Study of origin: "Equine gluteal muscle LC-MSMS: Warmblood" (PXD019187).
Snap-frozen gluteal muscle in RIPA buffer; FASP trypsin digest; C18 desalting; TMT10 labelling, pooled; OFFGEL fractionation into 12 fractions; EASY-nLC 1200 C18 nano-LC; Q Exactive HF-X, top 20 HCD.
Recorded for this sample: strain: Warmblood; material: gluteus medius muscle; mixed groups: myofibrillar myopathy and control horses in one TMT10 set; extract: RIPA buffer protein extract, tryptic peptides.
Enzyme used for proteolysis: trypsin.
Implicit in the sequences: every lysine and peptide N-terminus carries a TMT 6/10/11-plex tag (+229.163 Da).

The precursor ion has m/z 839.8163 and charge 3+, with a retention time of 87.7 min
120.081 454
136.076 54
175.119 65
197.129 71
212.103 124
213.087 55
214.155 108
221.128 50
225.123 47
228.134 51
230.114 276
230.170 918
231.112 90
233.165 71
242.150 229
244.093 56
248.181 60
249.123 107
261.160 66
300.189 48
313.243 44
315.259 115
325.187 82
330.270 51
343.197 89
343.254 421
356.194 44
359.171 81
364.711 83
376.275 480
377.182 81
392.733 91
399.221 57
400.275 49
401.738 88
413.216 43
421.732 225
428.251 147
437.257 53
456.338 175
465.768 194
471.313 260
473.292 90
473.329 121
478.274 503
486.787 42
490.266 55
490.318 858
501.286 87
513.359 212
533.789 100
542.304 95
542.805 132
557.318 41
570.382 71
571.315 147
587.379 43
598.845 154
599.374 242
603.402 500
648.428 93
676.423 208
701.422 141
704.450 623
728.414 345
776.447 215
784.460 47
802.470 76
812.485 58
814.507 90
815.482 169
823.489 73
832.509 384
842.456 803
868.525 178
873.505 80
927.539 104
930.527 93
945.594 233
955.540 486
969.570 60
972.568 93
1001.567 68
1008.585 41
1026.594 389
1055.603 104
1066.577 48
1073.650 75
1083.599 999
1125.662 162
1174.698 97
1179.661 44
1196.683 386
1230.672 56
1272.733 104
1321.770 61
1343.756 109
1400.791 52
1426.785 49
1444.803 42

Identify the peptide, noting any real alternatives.
LQQENLQIFTQLQTLNK
Assignment confidence: 99%
Not ruled out: none found

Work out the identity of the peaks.
120.081 imm. F, 212.103 int(TQ-H2O), 214.155 int(LQ-CO), 221.128 int(FT-CO), 228.134 int(NL), 230.114 int(TQ), 230.170 intact tag, 231.112 int(FT-H2O), 233.165 int(IF-CO), 242.150 int(LQ), 244.093 int(EN), 249.123 int(FT), 261.160 int(IF), 315.259 a1, 325.187 int(TQL-H2O), 343.197 int(TQL), 343.254 b1, 356.194 int(NLQ), 359.171 int(FTQ-H2O), 376.275 y1, 377.182 int(FTQ), 471.313 b2, 490.266 int(QIFT), 490.318 y2, 599.374 b3, 603.402 y3, 704.450 y4, 728.414 b4, 815.482 y5-NH3, 832.509 y5, 842.456 b5, 927.539 a6, 945.594 y6, 955.540 b6, 1055.603 a7, 1066.577 b7-NH3, 1073.650 y7, 1083.599 b7, 1174.698 y8, 1179.661 b8-NH3, 1196.683 b8, 1321.770 y9, 1343.756 b9, 1426.785 b10-H2O, 1444.803 b10